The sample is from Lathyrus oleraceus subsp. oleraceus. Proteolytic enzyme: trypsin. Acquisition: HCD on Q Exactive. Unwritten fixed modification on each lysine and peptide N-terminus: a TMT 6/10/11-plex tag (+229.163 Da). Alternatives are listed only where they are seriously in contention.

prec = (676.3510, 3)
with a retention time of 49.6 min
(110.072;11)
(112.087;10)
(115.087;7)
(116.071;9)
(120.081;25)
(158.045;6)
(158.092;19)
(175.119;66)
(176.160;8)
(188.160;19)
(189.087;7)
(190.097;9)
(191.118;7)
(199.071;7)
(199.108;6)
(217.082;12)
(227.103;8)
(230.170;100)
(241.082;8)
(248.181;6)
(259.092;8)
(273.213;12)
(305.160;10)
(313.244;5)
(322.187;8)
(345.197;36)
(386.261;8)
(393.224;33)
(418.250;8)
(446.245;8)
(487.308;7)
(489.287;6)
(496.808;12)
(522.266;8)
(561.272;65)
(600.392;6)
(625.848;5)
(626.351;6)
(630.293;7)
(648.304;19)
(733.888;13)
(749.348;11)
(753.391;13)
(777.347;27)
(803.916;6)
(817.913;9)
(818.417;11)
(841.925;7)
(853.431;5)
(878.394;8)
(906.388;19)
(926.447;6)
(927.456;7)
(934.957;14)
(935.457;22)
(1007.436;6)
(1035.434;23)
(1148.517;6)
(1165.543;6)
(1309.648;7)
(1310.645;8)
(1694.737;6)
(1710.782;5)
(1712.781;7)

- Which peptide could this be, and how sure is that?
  {"DTDSEEELKEAFR": "99%"}

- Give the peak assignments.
  175.119 -> y1, 322.187 -> y2, 393.224 -> y3, 522.266 -> y4, 496.808 -> y6^2, 625.848 -> y8^2, 733.888 -> y10^2, 841.925 -> y12^2, 345.197 -> b1, 446.245 -> b2, 561.272 -> b3, 648.304 -> b4, 777.347 -> b5, 906.388 -> b6, 1035.434 -> b7, 1148.517 -> b8, 753.391 -> b9^2, 817.913 -> b10^2, 853.431 -> b11^2, 158.092 -> y1-NH3, 305.160 -> y2-NH3, 630.293 -> b4-H2O, 418.250 -> a2, 749.348 -> a5, 878.394 -> a6, 1007.436 -> a7, 189.087 -> TD-CO internal, 199.071 -> TD-H2O internal, 217.082 -> TD internal, 241.082 -> EE-H2O internal, 259.092 -> EE internal, 487.308 -> KE internal, 600.392 -> ELK internal, 112.087 -> immonium R-NH3, 120.081 -> immonium F, 230.170 -> whole tag, 626.351 -> y8^2 isotope, 818.417 -> b10^2 isotope

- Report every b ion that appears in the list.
  b1, b2, b3, b4, b5, b6, b7, b8, b9, b10 and b11.

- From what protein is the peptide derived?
  Calmodulin-1 (KIW84_055276, A0A9D4WXU8, Pisum sativum), residues 119 to 131; number of other genes with the same peptide: 4.

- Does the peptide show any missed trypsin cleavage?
  Total missed: 1 (after K9).

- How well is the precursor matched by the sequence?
  +2.5 ppm, based on a calculated m/z of 676.3493.